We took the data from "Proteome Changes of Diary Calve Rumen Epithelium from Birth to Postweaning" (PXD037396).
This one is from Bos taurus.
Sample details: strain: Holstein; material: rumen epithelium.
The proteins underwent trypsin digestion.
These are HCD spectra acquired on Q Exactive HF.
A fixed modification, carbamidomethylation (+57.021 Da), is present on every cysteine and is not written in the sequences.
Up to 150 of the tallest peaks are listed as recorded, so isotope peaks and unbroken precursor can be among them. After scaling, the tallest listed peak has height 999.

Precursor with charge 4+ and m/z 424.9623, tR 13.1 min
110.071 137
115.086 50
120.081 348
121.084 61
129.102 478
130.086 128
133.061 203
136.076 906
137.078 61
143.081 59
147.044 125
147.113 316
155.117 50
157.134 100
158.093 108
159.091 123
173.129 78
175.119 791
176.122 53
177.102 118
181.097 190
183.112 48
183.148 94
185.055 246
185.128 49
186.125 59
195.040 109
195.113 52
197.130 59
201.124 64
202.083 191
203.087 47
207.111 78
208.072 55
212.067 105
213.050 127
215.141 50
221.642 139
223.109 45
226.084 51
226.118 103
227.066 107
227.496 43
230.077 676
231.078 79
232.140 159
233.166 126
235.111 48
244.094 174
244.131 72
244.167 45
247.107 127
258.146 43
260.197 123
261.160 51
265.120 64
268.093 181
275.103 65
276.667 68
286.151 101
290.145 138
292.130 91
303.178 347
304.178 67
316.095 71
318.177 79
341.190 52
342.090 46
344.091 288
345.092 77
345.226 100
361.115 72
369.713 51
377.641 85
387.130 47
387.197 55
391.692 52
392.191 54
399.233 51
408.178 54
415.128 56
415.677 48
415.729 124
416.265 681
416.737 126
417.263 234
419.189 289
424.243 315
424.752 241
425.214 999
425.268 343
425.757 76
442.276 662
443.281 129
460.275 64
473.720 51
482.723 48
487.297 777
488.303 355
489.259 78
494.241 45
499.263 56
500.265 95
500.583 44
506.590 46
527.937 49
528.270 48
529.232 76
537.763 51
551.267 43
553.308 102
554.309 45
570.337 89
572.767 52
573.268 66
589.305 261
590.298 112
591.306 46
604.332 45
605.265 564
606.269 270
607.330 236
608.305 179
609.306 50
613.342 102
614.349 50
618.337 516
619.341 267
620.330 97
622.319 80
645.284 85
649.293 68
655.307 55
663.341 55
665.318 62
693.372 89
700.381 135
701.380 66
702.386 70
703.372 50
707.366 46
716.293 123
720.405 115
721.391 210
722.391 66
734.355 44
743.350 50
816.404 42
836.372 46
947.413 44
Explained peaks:
- 136.076: imm(Y)
- 137.078: imm(Y) iso1
- 158.093: y1-NH3
- 175.119: y1
- 176.122: y1 iso1
- 221.642: y4 2+
- 232.140: y2
- 275.103: b2-NH3
- 292.130: b2
- 345.226: y3
- 369.713: y7-NH3 2+
- 419.189: b10 3+
- 442.276: y4
- 443.281: y4 iso1
- 553.308: y5-NH3
- 554.309: y5-NH3 iso1
- 570.337: y5
Likeliest peptide: YQYEDKDGKQPLGR, 90%
Modifications: none
Chemical formula: C74H113N21O25
Theoretical neutral mass: 1695.8216 Da
Measured neutral mass: 1695.820 Da